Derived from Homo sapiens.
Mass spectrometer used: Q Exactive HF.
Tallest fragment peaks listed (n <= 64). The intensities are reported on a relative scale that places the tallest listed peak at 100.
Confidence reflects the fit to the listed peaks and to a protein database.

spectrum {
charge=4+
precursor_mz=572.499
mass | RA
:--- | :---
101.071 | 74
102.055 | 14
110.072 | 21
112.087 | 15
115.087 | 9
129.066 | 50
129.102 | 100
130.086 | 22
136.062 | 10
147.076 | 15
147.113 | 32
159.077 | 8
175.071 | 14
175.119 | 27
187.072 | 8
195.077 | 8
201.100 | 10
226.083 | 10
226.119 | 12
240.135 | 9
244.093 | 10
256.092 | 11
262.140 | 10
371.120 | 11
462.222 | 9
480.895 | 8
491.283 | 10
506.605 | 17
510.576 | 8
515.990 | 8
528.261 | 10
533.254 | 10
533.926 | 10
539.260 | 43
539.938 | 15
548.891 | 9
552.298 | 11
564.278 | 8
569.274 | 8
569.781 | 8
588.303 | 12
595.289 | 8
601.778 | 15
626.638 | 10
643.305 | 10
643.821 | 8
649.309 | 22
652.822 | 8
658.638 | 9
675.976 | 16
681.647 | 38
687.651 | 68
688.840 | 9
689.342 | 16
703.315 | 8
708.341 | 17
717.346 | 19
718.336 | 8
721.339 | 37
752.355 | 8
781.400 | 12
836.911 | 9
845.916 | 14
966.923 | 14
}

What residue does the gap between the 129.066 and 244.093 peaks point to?
Gap 115.027: aspartate (D), residue mass 115.027.

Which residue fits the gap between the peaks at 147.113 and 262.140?
The match is aspartate (D): gap 115.027, residue mass 115.027.

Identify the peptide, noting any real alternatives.
GADS(ph)GEEKEEGINREDKTDK, confident, 99%

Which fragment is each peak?
129.102 is y1-H2O; 101.071 is a2; 129.066 is b2; 147.113 is y1; 130.086 is y1-NH3; 717.346 is y12^2; 708.341 is y12-H2O^2; 112.087 is imm. R-NH3; 845.916 is y14^2; 102.055 is imm. E; 588.303 is y10^2; 781.400 is y13^2; 226.083 is b3-H2O; 244.093 is b3; 262.140 is y2; 491.283 is y4; 836.911 is y14-H2O^2; 643.821 is y11-H2O^2; 564.278 is y14^3; 652.822 is y11^2